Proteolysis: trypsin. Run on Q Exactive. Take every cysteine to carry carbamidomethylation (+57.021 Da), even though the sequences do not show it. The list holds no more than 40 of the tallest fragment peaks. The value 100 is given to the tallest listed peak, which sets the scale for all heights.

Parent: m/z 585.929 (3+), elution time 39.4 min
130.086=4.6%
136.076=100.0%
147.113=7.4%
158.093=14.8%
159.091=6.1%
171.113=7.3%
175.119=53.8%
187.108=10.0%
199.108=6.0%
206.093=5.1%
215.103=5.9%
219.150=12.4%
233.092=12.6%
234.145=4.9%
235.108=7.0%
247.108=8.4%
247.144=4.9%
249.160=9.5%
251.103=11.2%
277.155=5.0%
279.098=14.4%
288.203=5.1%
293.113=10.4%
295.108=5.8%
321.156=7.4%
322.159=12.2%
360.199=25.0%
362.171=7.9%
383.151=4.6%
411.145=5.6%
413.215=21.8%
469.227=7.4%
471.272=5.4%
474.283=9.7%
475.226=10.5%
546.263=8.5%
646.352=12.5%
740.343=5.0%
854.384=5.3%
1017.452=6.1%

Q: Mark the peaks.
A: 136.08: Imm-Y, 175.12: y1, 360.20: y3, 158.09: y1-NH3, 279.10: b2, 219.15: internal FV-CO, 251.10: a2, 475.23: y4, 187.11: internal VD-CO, 546.26: y5, 362.17: internal DFV, 1017.45: y9, 215.10: internal VD, 854.38: y8, 740.34: y7, 247.14: internal FV

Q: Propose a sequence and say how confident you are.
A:
  YDFVDVYNGHAN[+0.9840]GQR, confident